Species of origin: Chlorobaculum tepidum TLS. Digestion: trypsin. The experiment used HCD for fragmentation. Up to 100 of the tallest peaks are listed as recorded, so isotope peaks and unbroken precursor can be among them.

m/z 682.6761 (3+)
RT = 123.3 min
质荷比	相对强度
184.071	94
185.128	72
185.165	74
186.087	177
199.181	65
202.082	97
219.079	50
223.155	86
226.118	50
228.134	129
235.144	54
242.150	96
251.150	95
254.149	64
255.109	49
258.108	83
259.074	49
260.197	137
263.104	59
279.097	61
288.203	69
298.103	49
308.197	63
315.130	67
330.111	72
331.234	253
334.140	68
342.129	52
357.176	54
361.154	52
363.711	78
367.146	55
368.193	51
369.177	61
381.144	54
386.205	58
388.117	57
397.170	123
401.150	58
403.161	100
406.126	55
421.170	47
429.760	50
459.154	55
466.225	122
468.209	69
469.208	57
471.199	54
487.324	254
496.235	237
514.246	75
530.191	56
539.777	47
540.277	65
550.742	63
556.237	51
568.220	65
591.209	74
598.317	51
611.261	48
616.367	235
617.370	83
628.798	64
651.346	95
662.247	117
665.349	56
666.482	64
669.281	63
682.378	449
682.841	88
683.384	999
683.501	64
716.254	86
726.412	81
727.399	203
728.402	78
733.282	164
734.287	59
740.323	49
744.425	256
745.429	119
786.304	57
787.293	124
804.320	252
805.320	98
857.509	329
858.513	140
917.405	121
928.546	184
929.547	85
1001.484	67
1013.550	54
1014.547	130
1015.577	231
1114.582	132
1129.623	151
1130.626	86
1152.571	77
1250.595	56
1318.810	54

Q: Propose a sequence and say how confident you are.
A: ANEEM(ox)AAAINSALQEGVALK [99%]

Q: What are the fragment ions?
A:
* 857.509 = y8
* 744.425 = y7
* 487.324 = y5
* 331.234 = y3
* 804.320 = b8
* 616.367 = y6
* 1015.577 = y10
* 727.399 = y7-NH3
* 928.546 = y9
* 186.087 = b2
* 733.282 = b7
* 1129.623 = y11
* 858.513 = y8 iso1
* 260.197 = y2
* 228.134 = int. IN
* 787.293 = b8-NH3
* 917.405 = b9
* 745.429 = y7 iso1
* 662.247 = b6
* 805.320 = b8 iso1
* 202.082 = int. NS
* 242.150 = int. LQ
* 184.071 = int. NS-H2O
* 716.254 = b7-NH3
* 1130.626 = y11 iso1
* 929.547 = y9 iso1
* 258.108 = int. QE
* 617.370 = y6 iso1
* 726.412 = y7-H2O
* 728.402 = y7-NH3 iso1
* 363.711 = y7-H2O²⁺
* 591.209 = b5
* 185.128 = int. AI
* 315.130 = b3
* 669.281 = b7-CH4SO
* 734.287 = b7 iso1
* 386.205 = int. AINS
* 388.117 = int. EEM(ox)-H2O
* 786.304 = b8-H2O
* 406.126 = int. EEM(ox)
* 357.176 = int. EGVA
* 361.154 = int. M(ox)AAA
* 219.079 = int. M(ox)A
* 740.323 = b8-CH4SO
* 298.103 = b3-NH3

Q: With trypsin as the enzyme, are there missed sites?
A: None.

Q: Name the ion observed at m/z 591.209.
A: The ion at m/z 591.209 is b5, corresponding to the first 5 residues (ANEEM), charge 1+.

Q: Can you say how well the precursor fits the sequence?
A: Calculation gives m/z 682.6772, hence an error of -1.7 ppm.